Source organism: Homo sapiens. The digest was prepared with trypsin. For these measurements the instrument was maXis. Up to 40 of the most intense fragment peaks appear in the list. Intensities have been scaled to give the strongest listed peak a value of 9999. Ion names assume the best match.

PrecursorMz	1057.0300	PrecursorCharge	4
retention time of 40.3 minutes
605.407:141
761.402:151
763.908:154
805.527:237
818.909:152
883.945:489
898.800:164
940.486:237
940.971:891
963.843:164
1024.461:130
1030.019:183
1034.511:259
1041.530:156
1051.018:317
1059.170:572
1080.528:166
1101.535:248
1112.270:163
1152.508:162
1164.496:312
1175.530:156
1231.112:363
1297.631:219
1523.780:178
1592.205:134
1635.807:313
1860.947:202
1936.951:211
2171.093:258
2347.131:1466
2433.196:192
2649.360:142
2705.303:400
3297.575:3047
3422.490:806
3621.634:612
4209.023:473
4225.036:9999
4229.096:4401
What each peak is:
2347.131  y20
2705.303  y23
805.527  b7
2649.360  b25
1860.947  b17-H2O
Peptide call: LKHLIVTPSGC[Carbamidomethyl]GEQNMIGMTPTVIAVHYLDETEQWEK [60%]